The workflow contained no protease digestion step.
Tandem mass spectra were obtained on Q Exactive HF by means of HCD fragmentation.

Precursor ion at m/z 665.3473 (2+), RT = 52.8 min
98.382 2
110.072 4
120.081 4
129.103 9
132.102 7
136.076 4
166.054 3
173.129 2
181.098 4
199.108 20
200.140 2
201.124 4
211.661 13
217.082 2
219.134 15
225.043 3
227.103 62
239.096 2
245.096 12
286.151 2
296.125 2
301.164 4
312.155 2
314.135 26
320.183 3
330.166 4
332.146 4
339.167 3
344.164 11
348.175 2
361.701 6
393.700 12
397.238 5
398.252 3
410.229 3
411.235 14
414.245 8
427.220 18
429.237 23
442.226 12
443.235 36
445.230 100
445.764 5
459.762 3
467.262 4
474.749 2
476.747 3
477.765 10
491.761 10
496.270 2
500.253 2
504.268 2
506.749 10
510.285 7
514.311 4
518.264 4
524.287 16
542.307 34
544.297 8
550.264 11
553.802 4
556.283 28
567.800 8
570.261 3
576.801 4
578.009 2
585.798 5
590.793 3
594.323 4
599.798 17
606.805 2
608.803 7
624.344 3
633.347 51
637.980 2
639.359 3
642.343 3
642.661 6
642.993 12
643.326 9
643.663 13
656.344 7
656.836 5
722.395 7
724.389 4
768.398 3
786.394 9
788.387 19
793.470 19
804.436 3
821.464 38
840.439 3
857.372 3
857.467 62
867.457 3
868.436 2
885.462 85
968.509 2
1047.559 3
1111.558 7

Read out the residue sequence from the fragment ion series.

Precursor record: m/z 665.3473 | charge 2+ | neutral mass 1328.680 Da.

Reading from the C-terminal end, the y series starts at water plus a proton (19.018):
y1 132.102: +113.084 = L/I
y2 219.134: +87.032 = S
y3 348.175: +129.041 = E
y4 445.230: +97.055 = P
y5 544.297: +99.067 = V
y7 788.387: +244.090 = maybe M(+15.99) + P; order not shown
MH+ exceeds the last y ion by 541.30, corresponding to a gap, left open

b-ion series, N-terminus onward, starting at 1.007 (a proton):
b2 286.151: +285.144 = maybe E + R, or V + W; order not shown
b3 414.245: +128.094 = K
b4 542.307: +128.062 = Q
b5 639.359: +97.052 = P
b6 786.394: +147.035 = M(+15.99)
b7 885.462: +99.068 = V
b9 1111.558: +226.096 = maybe E + P; order not shown
From the last b ion to the whole peptide (MH+, less water): 200.12 = maybe L/I + S, or T + V; order not shown

These singly charged ions give only part of the sequence: [gap 285.144]KQPM[Oxidation]VPESL. Mass does not tell L from I, so L stands for either.

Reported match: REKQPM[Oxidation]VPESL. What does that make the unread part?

285.144 Da is RE, whose residues add up to 285.144.
The whole peptide comes to 1328.676 Da, against 1328.680 measured.

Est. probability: 0.99
Peak assignments:
132.102: y1
219.134: y2
348.175: y3
445.230: y4
544.297: y5
788.387: y7
286.151: b2
414.245: b3
542.307: b4
639.359: b5
320.183: b5^2
786.394: b6
393.700: b6^2
885.462: b7
443.235: b7^2
491.761: b8^2
1111.558: b9
556.283: b9^2
599.798: b10^2
201.124: y2-H2O
330.166: y3-H2O
427.220: y4-H2O
724.389: y7-CH4SO
722.395: b6-CH4SO
821.464: b7-CH4SO
867.457: b7-H2O
868.436: b7-NH3
1047.559: b9-CH4SO
590.793: b10-H2O^2
514.311: a4
857.467: a7
633.347: p-CH4SO^2
656.344: p-H2O^2
656.836: p-NH3^2
199.108: internal PE-CO
217.082: internal ES
227.103: internal PE
245.096: internal PM[Oxidation]
296.125: internal PES-H2O
314.135: internal PES
344.164: internal PM[Oxidation]V
570.261: internal PM[Oxidation]VPE